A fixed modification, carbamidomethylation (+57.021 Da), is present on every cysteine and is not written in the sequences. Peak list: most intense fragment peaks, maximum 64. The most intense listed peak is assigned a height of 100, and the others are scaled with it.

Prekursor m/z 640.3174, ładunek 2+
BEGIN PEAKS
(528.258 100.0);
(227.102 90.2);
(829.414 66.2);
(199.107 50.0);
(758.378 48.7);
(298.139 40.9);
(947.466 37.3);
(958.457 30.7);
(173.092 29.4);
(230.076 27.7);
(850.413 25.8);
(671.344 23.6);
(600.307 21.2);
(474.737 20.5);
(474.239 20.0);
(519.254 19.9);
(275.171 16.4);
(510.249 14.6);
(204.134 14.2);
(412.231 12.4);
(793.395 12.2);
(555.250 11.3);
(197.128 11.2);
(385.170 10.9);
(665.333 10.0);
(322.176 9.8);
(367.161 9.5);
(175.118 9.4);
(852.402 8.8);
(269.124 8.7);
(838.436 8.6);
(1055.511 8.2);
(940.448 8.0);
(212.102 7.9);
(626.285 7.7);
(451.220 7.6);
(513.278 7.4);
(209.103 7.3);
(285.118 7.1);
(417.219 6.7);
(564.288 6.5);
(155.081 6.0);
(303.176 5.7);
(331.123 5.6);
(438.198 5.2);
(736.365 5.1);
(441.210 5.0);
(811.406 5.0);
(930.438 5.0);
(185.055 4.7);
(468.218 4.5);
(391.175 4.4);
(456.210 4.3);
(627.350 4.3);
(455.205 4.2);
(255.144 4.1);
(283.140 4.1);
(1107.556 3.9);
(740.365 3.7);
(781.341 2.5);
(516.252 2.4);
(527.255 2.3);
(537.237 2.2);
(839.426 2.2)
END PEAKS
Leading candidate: [-17.0265]-QIPEASASTHAGK
Confidence: very strong
Other possibilities: nothing close
Modifications: cyclisation to pyroglutamate on the N-terminus
Precursor error: -0.1 ppm
Cleavages seen: 10 of 12
Protein match: D-3-phosphoglycerate dehydrogenase (serA, Q5LN57)
Residues: 118-130
Protein's organism: Ruegeria pomeroyi
Measured neutral mass: 1278.620 Da
Stretches of unproven order: Q1-I2, G12-K13
Marked peaks:
BEGIN PEAKS
(528.258 100.0) = y11²⁺;
(227.102 90.2) = internal PE;
(829.414 66.2) = y9;
(199.107 50.0) = internal PE-CO;
(758.378 48.7) = y8;
(298.139 40.9) = internal PEA;
(947.466 37.3) = n/a;
(958.457 30.7) = y10;
(173.092 29.4) = n/a;
(230.076 27.7) = n/a;
(850.413 25.8) = n/a;
(671.344 23.6) = y7;
(600.307 21.2) = y6;
(474.737 20.5) = n/a;
(474.239 20.0) = n/a;
(519.254 19.9) = y11-H2O²⁺;
(275.171 16.4) = y3;
(510.249 14.6) = n/a;
(204.134 14.2) = y2;
(412.231 12.4) = y4;
(793.395 12.2) = n/a;
(555.250 11.3) = n/a;
(197.128 11.2) = a2;
(385.170 10.9) = internal PEAS;
(665.333 10.0) = n/a;
(322.176 9.8) = b3;
(367.161 9.5) = n/a;
(175.118 9.4) = n/a;
(852.402 8.8) = n/a;
(269.124 8.7) = n/a;
(838.436 8.6) = n/a;
(1055.511 8.2) = y11;
(940.448 8.0) = y10-H2O;
(212.102 7.9) = n/a;
(626.285 7.7) = n/a;
(451.220 7.6) = b4;
(513.278 7.4) = y5;
(209.103 7.3) = internal HA;
(285.118 7.1) = n/a;
(417.219 6.7) = n/a;
(564.288 6.5) = n/a;
(155.081 6.0) = n/a;
(303.176 5.7) = n/a;
(331.123 5.6) = n/a;
(438.198 5.2) = n/a;
(736.365 5.1) = n/a;
(441.210 5.0) = n/a;
(811.406 5.0) = y9-H2O;
(930.438 5.0) = n/a;
(185.055 4.7) = n/a;
(468.218 4.5) = n/a;
(391.175 4.4) = n/a;
(456.210 4.3) = internal PEASA;
(627.350 4.3) = n/a;
(455.205 4.2) = n/a;
(255.144 4.1) = n/a;
(283.140 4.1) = n/a;
(1107.556 3.9) = n/a;
(740.365 3.7) = y8-H2O;
(781.341 2.5) = n/a;
(516.252 2.4) = n/a;
(527.255 2.3) = n/a;
(537.237 2.2) = n/a;
(839.426 2.2) = n/a
END PEAKS
Further peaks fit a co-eluting peptide: DNTPGGATFNGAR (2+, m/z 639.29): 175.118 y1, 230.076 b2, 303.176 y3, 331.123 b3, 417.219 y4, 564.288 y5, 665.333 y6, 793.395 y8, 850.413 y9, 947.466 y10

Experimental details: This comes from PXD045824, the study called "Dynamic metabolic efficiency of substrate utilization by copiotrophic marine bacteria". Species listed for the study: Alteromonas macleodii and Ruegeria pomeroyi DSS-3. Protein digestion was performed with trypsin. Measurements were performed with Orbitrap Fusion as the instrument.